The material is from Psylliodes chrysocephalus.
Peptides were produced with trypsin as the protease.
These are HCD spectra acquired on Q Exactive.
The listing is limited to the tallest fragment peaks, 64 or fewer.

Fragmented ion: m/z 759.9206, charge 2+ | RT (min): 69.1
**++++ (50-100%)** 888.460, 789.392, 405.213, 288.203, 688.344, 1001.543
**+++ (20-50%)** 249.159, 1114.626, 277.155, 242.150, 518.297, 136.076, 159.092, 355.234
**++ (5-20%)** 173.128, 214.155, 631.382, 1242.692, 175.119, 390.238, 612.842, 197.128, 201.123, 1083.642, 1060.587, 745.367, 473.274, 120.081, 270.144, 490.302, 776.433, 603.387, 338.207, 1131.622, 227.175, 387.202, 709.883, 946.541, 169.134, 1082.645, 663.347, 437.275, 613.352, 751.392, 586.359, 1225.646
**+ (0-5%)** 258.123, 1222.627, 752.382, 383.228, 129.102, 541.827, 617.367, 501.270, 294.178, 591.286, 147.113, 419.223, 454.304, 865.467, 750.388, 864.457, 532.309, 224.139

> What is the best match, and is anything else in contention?
YLQLLVTPGMDIR
ID confidence: near certain, 99%

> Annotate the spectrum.
m/z 136.076: imm(Y)
m/z 173.128: internal VT-CO
m/z 175.119: y1
m/z 201.123: internal VT
m/z 214.155: internal LQ-CO
m/z 227.175: internal LL
m/z 242.150: internal LQ
m/z 249.159: a2
m/z 277.155: b2
m/z 288.203: y2
m/z 355.234: internal LQL
m/z 387.202: b3-H2O
m/z 405.213: b3
m/z 454.304: internal QLLV
m/z 490.302: a4
m/z 501.270: y9++
m/z 518.297: b4
m/z 591.286: y5
m/z 603.387: a5
m/z 612.842: y11-H2O++
m/z 631.382: b5
m/z 688.344: y6
m/z 789.392: y7
m/z 888.460: y8
m/z 1001.543: y9
m/z 1114.626: y10
m/z 1242.692: y11

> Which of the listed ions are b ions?
b2, b3, b4 and b5.

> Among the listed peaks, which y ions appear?
y1, y2, y5, y6, y7, y8, y9, y10 and y11.